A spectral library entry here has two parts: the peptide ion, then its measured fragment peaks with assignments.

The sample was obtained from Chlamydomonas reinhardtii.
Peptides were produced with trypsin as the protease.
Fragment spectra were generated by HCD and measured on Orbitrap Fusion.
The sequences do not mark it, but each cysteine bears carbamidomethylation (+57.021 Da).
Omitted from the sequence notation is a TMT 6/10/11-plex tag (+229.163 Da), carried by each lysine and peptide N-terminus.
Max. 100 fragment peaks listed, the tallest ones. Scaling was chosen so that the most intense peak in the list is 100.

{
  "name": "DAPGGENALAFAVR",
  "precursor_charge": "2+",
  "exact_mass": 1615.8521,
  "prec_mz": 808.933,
  "data": [[120.081, 5, "imm F"], [133.511, 3], [133.524, 2], [136.075, 3], [141.404, 2], [158.092, 3, "y1-NH3"], [171.112, 2, "int. AV"], [173.149, 3], [173.473, 5], [175.119, 26, "y1"], [176.158, 2], [186.152, 2], [202.224, 2], [202.248, 2], [219.112, 3, "int. AF"], [230.171, 22, "tag ion"], [248.182, 4], [257.162, 5, "y2-NH3"], [273.213, 7], [274.187, 2, "y2"], [290.148, 2, "int. AFA"], [328.198, 5, "y3-NH3"], [341.146, 2, "int. PGGE"], [344.194, 3], [345.196, 67, "b1"], [376.277, 4], [378.688, 3], [387.236, 2], [388.240, 31, "a2"], [415.232, 3], [416.235, 59, "b2"], [435.712, 9], [455.189, 2, "int. PGGEN"], [471.231, 34], [475.267, 4, "y4-NH3"], [487.291, 2], [492.296, 6, "y4"], [509.198, 2], [513.288, 3, "b3"], [526.227, 3, "int. PGGENA"], [527.774, 14], [543.334, 2], [543.828, 6], [563.304, 10], [563.794, 2], [570.305, 5, "b4"], [600.381, 5], [601.320, 6, "y12++"], [627.335, 5, "b5"], [635.887, 2], [636.837, 6, "y13++"], [639.312, 2], [664.398, 2], [676.417, 7, "y6"], [698.914, 2], [710.351, 3], [728.377, 3, "a6"], [747.455, 7, "y7"], [756.374, 14, "b6"], [773.028, 4], [773.363, 4], [773.688, 2], [786.440, 3], [786.779, 2], [787.432, 3], [787.920, 3], [799.930, 20, "p-H2O++"], [842.415, 2], [844.468, 3, "y8-NH3"], [861.494, 16, "y8"], [870.418, 9, "b7"], [913.448, 3], [928.451, 2], [940.458, 2], [941.455, 28, "b8"], [973.556, 2], [990.535, 3, "y9"], [1011.516, 2], [1026.536, 3], [1027.534, 3], [1047.565, 7, "y10"], [1054.541, 17, "b9"], [1086.658, 2], [1104.580, 16, "y11"], [1105.597, 6], [1108.553, 2, "b10-NH3"], [1125.577, 20, "b10"], [1183.626, 2, "y12-H2O"], [1184.621, 4, "y12-NH3"], [1201.635, 100, "y12"], [1254.661, 3, "y13-H2O"], [1255.656, 3, "y13-NH3"], [1272.669, 71, "y13"], [1343.682, 8, "b12"], [1370.688, 2], [1387.699, 10], [1442.760, 4, "b13"], [1444.726, 3], [1459.731, 16], [1461.750, 24]]
}
Estimated confidence: secure

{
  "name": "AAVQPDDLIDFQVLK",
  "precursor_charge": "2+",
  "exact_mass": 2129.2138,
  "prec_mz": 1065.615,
  "data": [[107.967, 14], [112.103, 6], [114.353, 5], [115.166, 5], [118.400, 5], [122.323, 5], [172.300, 11], [173.463, 47], [173.482, 53], [176.944, 14], [179.461, 8], [204.085, 12], [208.960, 11], [230.171, 43, "tag ion"], [258.894, 13], [278.781, 13], [301.208, 33, "b1"], [344.249, 15, "a2"], [372.244, 54, "b2"], [376.274, 63, "y1"], [390.422, 14], [391.995, 11], [443.322, 18, "a3"], [471.313, 70, "b3"], [489.361, 39, "y2"], [513.364, 13], [588.433, 21, "y3"], [599.371, 100, "b4"], [645.815, 15], [706.440, 14], [716.490, 17, "y4"], [751.205, 13], [811.448, 22, "b6"], [863.555, 50, "y5"], [926.481, 45, "b7"], [959.791, 14], [978.583, 37, "y6"], [1039.558, 23, "b8"], [1057.095, 21, "p-NH3++"], [1057.619, 22], [1091.688, 15], [1094.358, 14], [1152.611, 14], [1178.296, 13], [1204.752, 28, "y8"], [1267.671, 28, "b10"], [1320.797, 15], [1522.221, 16], [1531.852, 60, "y11"], [1542.805, 16, "b12"], [1641.885, 14, "b13"], [1642.869, 16, "y12-NH3"], [1645.410, 15], [1930.623, 21]]
}
Estimated confidence: secure

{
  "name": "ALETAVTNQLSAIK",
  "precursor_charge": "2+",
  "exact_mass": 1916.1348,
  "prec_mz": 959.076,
  "data": [[105.616, 2], [106.561, 17], [106.571, 10], [106.617, 11], [106.626, 6], [173.150, 6], [173.466, 2], [176.160, 3], [186.153, 3], [216.100, 2, "int. TN"], [229.167, 3], [230.171, 62, "tag ion"], [239.758, 2], [243.111, 2, "int. NQ"], [273.213, 15, "a1"], [300.204, 2], [301.208, 50, "b1"], [327.131, 2], [344.156, 4, "int. TNQ"], [375.274, 5], [376.276, 100, "y1"], [386.298, 10, "a2"], [407.749, 3], [413.288, 2], [414.292, 40, "b2"], [443.225, 2, "int. VTNQ"], [449.263, 2], [458.271, 3], [488.360, 2], [489.361, 43, "y2"], [515.346, 11, "a3"], [523.806, 2], [542.333, 3], [543.336, 70, "b3"], [560.399, 36, "y3"], [570.811, 2], [579.325, 10], [597.304, 2], [600.362, 5], [615.306, 2], [616.390, 7, "a4"], [626.373, 5, "b4-H2O"], [627.358, 2], [629.426, 3, "y4-H2O"], [635.867, 4], [643.387, 3], [644.384, 50, "b4"], [646.424, 3], [647.431, 64, "y4"], [661.865, 2], [670.379, 2], [670.871, 2], [671.391, 4], [687.427, 11, "a5"], [697.409, 10, "b5-H2O"], [714.423, 5], [715.421, 83, "b5"], [760.516, 33, "y5"], [770.500, 3], [786.498, 9, "a6"], [813.491, 4], [814.490, 80, "b6"], [844.496, 2], [870.558, 2, "y6-H2O"], [871.539, 9], [880.518, 2], [881.529, 2], [887.562, 2], [888.576, 16, "y6"], [897.527, 5, "b7-H2O"], [898.554, 2], [915.539, 30, "b7"], [928.072, 2], [928.559, 3], [932.571, 2], [936.067, 2], [936.579, 3], [937.065, 15], [941.564, 5], [944.077, 2], [949.592, 4], [950.076, 42, "p-H2O++"], [950.569, 65, "p-NH3++"], [951.555, 5], [985.582, 4], [1001.600, 2], [1002.617, 25, "y7"], [1011.568, 4, "b8-H2O"], [1029.583, 16, "b8"], [1046.609, 6], [1047.596, 2], [1085.663, 2, "y8-H2O"], [1086.639, 3, "y8-NH3"], [1102.655, 2], [1103.667, 48, "y8"], [1129.660, 3], [1157.639, 19, "b9"], [1202.733, 13, "y9"], [1270.719, 3, "b10"], [1273.776, 3, "y10"]]
}
Estimated confidence: secure

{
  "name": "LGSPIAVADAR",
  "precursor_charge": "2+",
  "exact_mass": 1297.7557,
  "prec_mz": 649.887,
  "data": [[120.081, 16], [141.102, 6], [143.118, 19], [158.093, 5, "y1-NH3"], [169.097, 6], [173.468, 7], [175.119, 19, "y1"], [179.048, 6], [200.104, 4], [200.140, 4], [228.135, 23], [229.130, 4, "y2-NH3"], [230.171, 43, "tag ion"], [246.156, 100, "y2"], [248.182, 6], [276.102, 20], [303.179, 5], [310.139, 3], [315.260, 7, "a1"], [329.239, 4], [343.259, 12, "b1"], [344.159, 4, "y3-NH3"], [352.173, 4], [375.204, 11], [376.276, 23], [378.746, 7], [400.275, 9, "b2"], [408.717, 6], [412.227, 5], [456.258, 4], [487.309, 18, "b3"], [499.346, 5], [503.254, 12], [505.320, 5], [518.263, 7], [529.765, 4], [565.291, 7], [570.382, 12], [571.378, 4], [572.363, 35], [584.315, 5, "y6-H2O"], [589.299, 6], [592.352, 6], [617.386, 77], [618.286, 7], [631.390, 4], [634.382, 6], [640.371, 4], [640.882, 9, "p-H2O++"], [641.873, 5], [655.348, 10], [656.360, 4], [669.452, 4, "a5"], [674.360, 4], [685.446, 32], [689.320, 28], [697.451, 13, "b5"], [698.442, 4], [703.340, 30], [726.394, 6], [756.485, 19], [760.405, 5], [768.482, 23, "b6"], [778.417, 17], [788.432, 5], [802.406, 16], [812.461, 16, "y8"], [816.421, 13], [823.441, 33], [827.524, 11], [852.512, 9], [867.556, 11, "b7"], [873.454, 6], [894.484, 6], [895.473, 4], [899.502, 5, "y9"], [925.487, 20], [938.597, 8, "b8"], [944.484, 6], [951.584, 5], [955.589, 9], [956.518, 29, "y10"], [987.485, 13], [991.535, 39], [993.551, 7], [1022.634, 6], [1052.599, 6], [1053.617, 71, "b9"], [1068.592, 4], [1069.605, 10], [1072.548, 9], [1076.638, 7], [1079.644, 6], [1123.617, 4], [1124.594, 12], [1125.624, 7], [1126.584, 14], [1129.574, 18], [1140.631, 15], [1141.638, 55]]
}
Estimated confidence: secure

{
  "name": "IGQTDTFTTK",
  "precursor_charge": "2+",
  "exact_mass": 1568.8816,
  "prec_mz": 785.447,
  "data": [[156.970, 2], [157.305, 2], [158.135, 2], [173.150, 8], [173.482, 2], [175.119, 3], [176.160, 7], [186.153, 4], [188.160, 2], [196.354, 3], [196.376, 2], [196.479, 2], [229.165, 4], [230.170, 100, "tag ion"], [315.259, 34, "a1"], [343.254, 45, "b1"], [375.275, 2], [376.276, 33, "y1"], [400.277, 18, "b2"], [417.302, 2], [477.324, 26, "y2"], [500.339, 10, "a3"], [528.335, 25, "b3"], [578.373, 28, "y3"], [585.360, 2], [595.319, 3], [601.388, 6, "a4"], [629.384, 12, "b4"], [641.020, 4], [641.357, 2], [642.845, 17], [646.407, 2], [647.393, 5], [672.424, 3], [690.372, 3], [706.881, 3], [707.395, 2], [708.393, 4], [725.441, 19, "y4"], [726.433, 4], [727.400, 2], [743.412, 3], [744.411, 81, "b5"], [754.433, 7], [762.438, 3], [762.932, 8], [763.437, 57], [767.435, 2], [767.937, 2], [775.941, 3], [776.446, 44, "p-H2O++"], [778.405, 2], [782.469, 4], [801.438, 3], [808.481, 2, "y5-H2O"], [817.465, 4, "a6"], [825.482, 3], [826.490, 71, "y5"], [845.459, 16, "b6"], [923.505, 3, "y6-H2O"], [924.490, 4, "y6-NH3"], [941.515, 20, "y6"], [948.499, 3], [964.531, 8, "a7"], [974.519, 3, "b7-H2O"], [992.530, 21, "b7"], [998.515, 3], [1041.555, 3], [1042.563, 28, "y7"], [1049.563, 4], [1050.538, 2], [1065.576, 3, "a8"], [1070.511, 3], [1073.525, 4], [1075.567, 4, "b8-H2O"], [1093.576, 14, "b8"], [1150.608, 3], [1153.600, 2, "y8-NH3"], [1166.626, 3, "a9"], [1170.620, 9, "y8"], [1176.615, 4, "b9-H2O"], [1183.623, 5], [1194.618, 12, "b9"], [1209.625, 4, "y9-H2O"], [1212.637, 11], [1226.633, 3], [1227.645, 65, "y9"], [1255.640, 2], [1340.728, 19], [1368.726, 4], [1369.750, 2], [1371.737, 5], [1372.767, 2], [1376.734, 3], [1394.748, 7], [1395.733, 6], [1397.750, 9], [1411.765, 3], [1412.764, 61], [1415.774, 56]]
}
Estimated confidence: secure